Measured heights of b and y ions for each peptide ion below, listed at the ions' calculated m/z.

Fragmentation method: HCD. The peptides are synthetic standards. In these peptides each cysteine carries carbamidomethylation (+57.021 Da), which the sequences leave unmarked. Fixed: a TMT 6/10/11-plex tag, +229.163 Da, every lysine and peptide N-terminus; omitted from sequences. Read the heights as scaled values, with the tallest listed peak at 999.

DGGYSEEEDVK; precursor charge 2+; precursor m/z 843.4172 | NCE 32
- 345.197/360 "b_1"
- 376.276/390 "y_1"
- 402.219/70 "b_2"
- 459.240/100 "b_3"
- 475.344/999 "y_2"
- 590.371/160 "y_3"
- 622.303/160 "b_4"
- 709.335/80 "b_5"
- 719.414/130 "y_4"
- 838.378/170 "b_6"
- 848.456/130 "y_5"
- 967.421/140 "b_7"
- 977.499/60 "y_6"
- 1064.531/170 "y_7"
- 1096.463/130 "b_8"
- 1211.490/919 "b_9"
- 1227.594/60 "y_8"
- 1284.616/60 "y_9"
- 1310.559/170 "b_10"
- 1341.637/280 "y_10"

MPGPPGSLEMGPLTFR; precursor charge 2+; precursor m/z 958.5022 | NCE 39
- 175.119/170 "y_1"
- 322.187/60 "y_2"
- 361.211/999 "b_1"
- 423.235/60 "y_3"
- 458.263/60 "b_2"
- 515.285/210 "b_3"
- 612.338/30 "b_4"
- 633.372/80 "y_5"
- 652.837/80 "y_12^2"
- 690.393/160 "y_6"
- 701.363/450 "y_13^2"
- 729.874/20 "y_14^2"
- 766.412/20 "b_6"
- 778.401/80 "y_15^2"
- 821.434/300 "y_7"
- 853.444/40 "b_7"
- 950.476/110 "y_8"
- 966.528/30 "b_8"
- 1063.560/60 "y_9"
- 1095.571/60 "b_9"
- 1150.593/70 "y_10"
- 1207.614/150 "y_11"
- 1226.611/20 "b_10"
- 1283.633/40 "b_11"
- 1304.667/350 "y_12"
- 1401.719/130 "y_13"
- 1458.741/130 "y_14"
- 1555.794/569 "y_15"

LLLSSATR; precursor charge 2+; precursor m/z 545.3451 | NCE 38
- 175.119/999 "y_1"
- 276.167/60 "y_2"
- 343.254/709 "b_1"
- 347.204/50 "y_3"
- 434.236/90 "y_4"
- 456.338/589 "b_2"
- 521.268/260 "y_5"
- 569.422/420 "b_3"
- 634.352/410 "y_6"
- 656.454/290 "b_4"
- 743.486/390 "b_5"
- 747.436/659 "y_7"
- 814.524/340 "b_6"
- 915.571/220 "b_7"

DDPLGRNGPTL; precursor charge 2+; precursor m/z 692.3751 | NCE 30
- 330.202/40 "y_3"
- 345.197/190 "b_1"
- 387.224/20 "y_4"
- 442.245/50 "b_6^2"
- 460.224/999 "b_2"
- 499.267/30 "b_7^2"
- 527.778/20 "b_8^2"
- 557.277/10 "b_3"
- 626.828/50 "b_10^2"
- 657.368/10 "y_6"
- 670.361/130 "b_4"
- 714.389/20 "y_7"
- 727.382/30 "b_5"
- 924.526/529 "y_9"
- 1039.553/60 "y_10"

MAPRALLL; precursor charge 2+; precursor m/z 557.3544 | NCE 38
- 132.102/200 "y_1"
- 245.186/575 "y_2"
- 343.204/999 "b_4^2"
- 361.211/624 "b_1"
- 378.723/325 "b_5^2"
- 432.248/974 "b_2"
- 435.265/749 "b_6^2"
- 491.807/774 "b_7^2"
- 529.301/50 "b_3"
- 585.408/25 "y_5"
- 682.461/325 "y_6"
- 685.402/25 "b_4"
- 753.498/425 "y_7"
- 869.523/75 "b_6"

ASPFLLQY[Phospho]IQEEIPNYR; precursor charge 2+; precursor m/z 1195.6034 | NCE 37
- 175.119/240 "y_1"
- 301.207/659 "b_1"
- 338.182/130 "y_2"
- 388.239/849 "b_2"
- 452.225/40 "y_3"
- 485.292/40 "b_3"
- 549.278/999 "y_4"
- 632.361/460 "b_4"
- 662.362/440 "y_5"
- 745.445/509 "b_5"
- 791.405/290 "y_6"
- 858.529/280 "b_6"
- 920.447/110 "y_7"
- 986.587/200 "b_7"
- 1048.506/130 "y_8"
- 1161.590/120 "y_9"
- 1229.617/90 "b_8"
- 1342.701/60 "b_9"
- 1404.620/60 "y_10"
- 1470.760/20 "b_10"
- 1532.678/30 "y_11"
- 1599.802/30 "b_11"
- 1645.762/100 "y_12"
- 1728.845/40 "b_12"
- 1758.846/40 "y_13"
- 1841.929/30 "b_13"

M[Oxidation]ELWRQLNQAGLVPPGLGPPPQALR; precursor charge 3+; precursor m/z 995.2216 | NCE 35
- 175.119/60 "y_1"
- 341.206/20 "y_6^2"
- 359.240/10 "y_3"
- 389.732/40 "y_7^2"
- 418.243/10 "y_8^2"
- 506.248/20 "b_2"
- 551.822/120 "y_11^2"
- 584.352/30 "y_5"
- 600.348/859 "y_12^2"
- 619.332/20 "b_3"
- 681.404/60 "y_6"
- 722.882/40 "b_9^2"
- 758.401/40 "b_10^2"
- 778.457/170 "y_7"
- 786.911/300 "b_11^2"
- 805.412/10 "b_4"
- 835.478/200 "y_8"
- 843.453/330 "b_12^2"
- 892.988/210 "b_13^2"
- 948.562/40 "y_9"
- 1005.584/120 "y_10"
- 1090.127/10 "y_21^2"
- 1102.637/320 "y_11"
- 1183.166/20 "y_22^2"
- 1199.690/999 "y_12"
- 1239.708/20 "y_23^2"
- 1298.758/70 "y_13"
- 1304.229/20 "y_24^2"
- 1411.842/10 "y_14"
- 1468.863/30 "y_15"
- 1539.901/20 "y_16"
- 1685.900/20 "b_12"
- 1784.968/30 "b_13"

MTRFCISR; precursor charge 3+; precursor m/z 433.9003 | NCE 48
- 175.119/999 "y_1"
- 262.151/430 "y_2"
- 309.683/320 "b_3^2"
- 361.211/599 "b_1"
- 375.235/290 "y_3"
- 383.218/60 "b_4^2"
- 462.258/260 "b_2"
- 463.233/80 "b_5^2"
- 470.245/40 "y_7^2"
- 535.266/330 "y_4"
- 563.291/50 "b_7^2"
- 682.334/250 "y_5"